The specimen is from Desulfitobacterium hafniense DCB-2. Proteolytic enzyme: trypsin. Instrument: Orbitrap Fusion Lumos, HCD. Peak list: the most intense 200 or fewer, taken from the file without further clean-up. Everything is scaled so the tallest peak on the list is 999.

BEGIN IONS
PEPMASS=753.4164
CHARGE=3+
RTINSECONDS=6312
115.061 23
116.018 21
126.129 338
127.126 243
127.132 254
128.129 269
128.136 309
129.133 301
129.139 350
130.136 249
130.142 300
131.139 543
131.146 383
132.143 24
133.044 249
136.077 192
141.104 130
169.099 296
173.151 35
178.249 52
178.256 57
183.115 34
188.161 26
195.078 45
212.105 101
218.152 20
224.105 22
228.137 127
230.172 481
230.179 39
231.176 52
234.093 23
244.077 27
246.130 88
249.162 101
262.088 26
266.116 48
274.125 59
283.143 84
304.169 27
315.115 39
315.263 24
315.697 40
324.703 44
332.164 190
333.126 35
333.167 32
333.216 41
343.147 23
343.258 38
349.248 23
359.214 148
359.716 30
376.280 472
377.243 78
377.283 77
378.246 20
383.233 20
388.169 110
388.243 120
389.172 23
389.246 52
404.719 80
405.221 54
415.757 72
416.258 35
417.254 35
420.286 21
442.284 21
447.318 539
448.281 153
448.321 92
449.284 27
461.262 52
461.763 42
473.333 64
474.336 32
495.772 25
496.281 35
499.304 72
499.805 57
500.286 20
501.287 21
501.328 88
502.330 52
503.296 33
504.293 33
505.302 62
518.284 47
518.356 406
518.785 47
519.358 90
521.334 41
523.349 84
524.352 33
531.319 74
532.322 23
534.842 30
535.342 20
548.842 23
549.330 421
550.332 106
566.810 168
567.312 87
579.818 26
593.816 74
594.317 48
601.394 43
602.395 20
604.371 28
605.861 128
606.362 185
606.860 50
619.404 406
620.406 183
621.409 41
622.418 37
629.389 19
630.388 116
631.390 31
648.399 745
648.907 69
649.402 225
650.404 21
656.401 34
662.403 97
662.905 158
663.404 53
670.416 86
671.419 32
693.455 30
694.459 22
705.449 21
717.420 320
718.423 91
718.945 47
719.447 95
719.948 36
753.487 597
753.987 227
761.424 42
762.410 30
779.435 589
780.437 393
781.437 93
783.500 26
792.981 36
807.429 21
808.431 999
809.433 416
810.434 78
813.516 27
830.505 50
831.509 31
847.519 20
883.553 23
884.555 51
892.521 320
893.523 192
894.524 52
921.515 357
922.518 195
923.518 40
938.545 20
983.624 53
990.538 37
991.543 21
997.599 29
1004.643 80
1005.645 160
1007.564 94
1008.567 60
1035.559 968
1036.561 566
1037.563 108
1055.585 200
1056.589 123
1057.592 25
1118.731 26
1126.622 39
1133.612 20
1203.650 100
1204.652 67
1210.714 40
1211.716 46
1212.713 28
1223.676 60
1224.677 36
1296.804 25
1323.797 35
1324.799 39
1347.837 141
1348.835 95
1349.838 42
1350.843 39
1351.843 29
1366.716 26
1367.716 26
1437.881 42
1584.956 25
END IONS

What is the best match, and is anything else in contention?
(+229.16)-FATVC(+57.02)INPAYIC(+57.02)TAAK(+229.16)
Match confidence: 99%
Close rivals: -

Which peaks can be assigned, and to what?
- reporter ion, 126.13
- reporter ion, 127.13
- reporter ion, 127.13
- reporter ion, 128.13
- reporter ion, 128.14
- reporter ion, 129.13
- reporter ion, 129.14
- reporter ion, 130.14
- reporter ion, 130.14
- reporter ion, 131.14
- reporter ion, 131.15
- reporter ion iso1, 132.14
- imm(C(cam)), 133.04
- imm(Y), 136.08
- PA-CO internal, 141.10
- PA internal, 169.10
- NP internal, 212.11
- IN internal, 228.14
- tag ion, 230.17
- tag ion iso1, 231.18
- C(+57.02)T-CO internal, 234.09
- C(+57.02)T-H2O internal, 244.08
- C(+57.02)I-CO internal, 246.13
- C(+57.02)T internal, 262.09
- C(+57.02)I internal, 274.13
- NPA internal, 283.14
- C(+57.02)TA-H2O internal, 315.12
- PAY internal, 332.16
- C(+57.02)TA internal, 333.13
- PAY internal iso1, 333.17
- a(1), 349.25
- y(1), 376.28
- b(1), 377.24
- y(1) iso1, 377.28
- b(1) iso1, 378.25
- C(+57.02)IN internal, 388.17
- C(+57.02)IN internal iso1, 389.17
- a(2), 420.29
- y(2), 447.32
- b(2), 448.28
- y(2) iso1, 448.32
- b(2) iso1, 449.28
- y(3)-NH3, 501.33
- y(3)-NH3 iso1, 502.33
- y(3), 518.36
- y(3) iso1, 519.36
- a(3), 521.33
- b(3)-H2O, 531.32
- b(3)-H2O iso1, 532.32
- b(3), 549.33
- b(3) iso1, 550.33
- y(4)-H2O, 601.39
- y(4)-H2O iso1, 602.40
- y(4), 619.40
- a(4), 620.41
- a(4) iso1, 621.41
- b(4)-H2O, 630.39
- b(4)-H2O iso1, 631.39
- b(4), 648.40
- b(4) iso1, 649.40
- b(4) iso2, 650.40
- y(5)-H2O, 761.42
- y(5)-NH3, 762.41
- y(5), 779.44
- a(5), 780.44
- a(5) iso1, 781.44
- b(5), 808.43
- b(5) iso1, 809.43
- b(5) iso2, 810.43
- y(6), 892.52
- a(6), 893.52
- a(6) iso1, 894.52
- b(6), 921.52
- b(6) iso1, 922.52
- b(6) iso2, 923.52
- a(7), 1007.56
- a(7) iso1, 1008.57
- b(7), 1035.56
- b(7) iso1, 1036.56
- b(7) iso2, 1037.56
- y(7), 1055.59
- y(7) iso1, 1056.59
- y(7) iso2, 1057.59
- y(8), 1126.62
- b(9), 1203.65
- b(9) iso1, 1204.65
- y(9), 1223.68
- y(9) iso1, 1224.68
- b(10), 1366.72
- b(10) iso1, 1367.72